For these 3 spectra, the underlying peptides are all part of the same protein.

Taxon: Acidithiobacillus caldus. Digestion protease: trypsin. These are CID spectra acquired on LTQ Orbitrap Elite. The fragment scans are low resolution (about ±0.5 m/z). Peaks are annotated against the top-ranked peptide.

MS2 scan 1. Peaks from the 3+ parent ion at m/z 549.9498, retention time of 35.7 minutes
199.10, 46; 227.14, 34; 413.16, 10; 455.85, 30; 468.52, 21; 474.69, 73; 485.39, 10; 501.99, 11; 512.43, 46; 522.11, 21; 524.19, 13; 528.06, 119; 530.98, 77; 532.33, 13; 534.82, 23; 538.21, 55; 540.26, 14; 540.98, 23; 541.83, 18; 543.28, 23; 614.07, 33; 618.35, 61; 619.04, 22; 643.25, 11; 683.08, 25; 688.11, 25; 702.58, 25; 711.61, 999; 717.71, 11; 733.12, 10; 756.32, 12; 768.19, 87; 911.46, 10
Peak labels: {"y11 2+": 618.35, "y12 2+": 683.08, "y13 2+": 711.61, "y13 3+": 474.69, "y14 2+": 768.19, "y14 3+": 512.43, "b2": 227.14, "b13 2+": 688.11, "a2": 199.10}
Leading candidate: LLGEMGHPVSHSEVR (99%)

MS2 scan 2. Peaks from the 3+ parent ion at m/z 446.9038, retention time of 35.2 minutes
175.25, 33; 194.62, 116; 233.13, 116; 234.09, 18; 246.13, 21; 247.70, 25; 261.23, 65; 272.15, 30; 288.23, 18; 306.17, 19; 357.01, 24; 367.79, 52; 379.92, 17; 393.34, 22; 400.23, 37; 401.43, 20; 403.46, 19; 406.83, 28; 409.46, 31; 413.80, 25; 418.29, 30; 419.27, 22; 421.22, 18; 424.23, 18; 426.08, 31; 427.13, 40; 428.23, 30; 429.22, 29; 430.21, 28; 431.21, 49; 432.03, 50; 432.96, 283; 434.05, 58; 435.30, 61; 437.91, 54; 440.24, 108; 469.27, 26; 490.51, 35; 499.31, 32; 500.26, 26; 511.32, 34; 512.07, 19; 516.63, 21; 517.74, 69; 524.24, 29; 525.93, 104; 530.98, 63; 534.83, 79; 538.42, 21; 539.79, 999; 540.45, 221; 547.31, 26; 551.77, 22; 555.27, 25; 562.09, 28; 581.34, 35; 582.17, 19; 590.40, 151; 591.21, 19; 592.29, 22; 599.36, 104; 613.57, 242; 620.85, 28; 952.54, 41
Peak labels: {"y1": 175.25, "y2": 246.13, "y7 2+": 418.29, "y9 2+": 511.32, "y10 2+": 539.79, "y11 2+": 613.57, "b2": 261.23, "b8 2+": 432.96, "b10 2+": 547.31, "a2": 233.13}
Leading candidate: LFGSVSHHDIAR (99%)

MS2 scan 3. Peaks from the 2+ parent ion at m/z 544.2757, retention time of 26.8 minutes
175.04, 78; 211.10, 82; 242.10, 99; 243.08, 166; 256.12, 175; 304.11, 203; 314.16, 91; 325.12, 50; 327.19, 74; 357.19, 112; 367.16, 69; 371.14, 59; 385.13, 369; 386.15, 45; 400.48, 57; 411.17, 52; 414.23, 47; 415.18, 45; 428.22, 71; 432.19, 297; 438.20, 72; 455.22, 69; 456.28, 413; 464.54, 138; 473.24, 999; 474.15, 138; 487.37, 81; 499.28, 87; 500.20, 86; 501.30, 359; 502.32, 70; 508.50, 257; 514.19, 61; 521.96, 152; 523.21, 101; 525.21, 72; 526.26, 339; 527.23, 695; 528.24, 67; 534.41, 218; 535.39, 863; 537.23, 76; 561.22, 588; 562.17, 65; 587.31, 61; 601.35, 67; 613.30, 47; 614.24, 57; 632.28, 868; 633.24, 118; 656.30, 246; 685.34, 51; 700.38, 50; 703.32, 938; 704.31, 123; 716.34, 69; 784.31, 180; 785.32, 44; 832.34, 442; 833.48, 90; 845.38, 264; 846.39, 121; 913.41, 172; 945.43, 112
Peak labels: {"y1": 175.04, "y2": 304.11, "y3": 432.19, "y4": 561.22, "y5": 632.28, "y6": 703.32, "y7": 832.34, "y8": 945.43, "y8 2+": 473.24, "b3": 256.12, "b4": 385.13, "b5": 456.28, "b6": 527.23, "b7": 656.30, "b8": 784.31, "b9": 913.41, "y3-H2O": 414.23, "y5-H2O": 614.24, "y6-H2O": 685.34, "b4-H2O": 367.16, "b5-H2O": 438.20, "a4": 357.19, "a5": 428.22, "a6": 499.28, "p-H2O 2+": 535.39, "b4 13C": 386.15, "b6 13C": 528.24, "y4 13C": 562.17, "y5 13C": 633.24, "y6 13C": 704.31, "b8 13C": 785.32, "y7 13C": 833.48}
Leading candidate: AALEAAEQER (99%)

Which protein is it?
Large ribosomal subunit protein bL9 (rplI, A0A1E7YY28).

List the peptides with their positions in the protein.
AALEAAEQER (52-61), LFGSVSHHDIAR (89-100), LLGEMGHPVSHSEVR (101-115).

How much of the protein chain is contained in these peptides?
Coverage = 37/148 residues = 25%.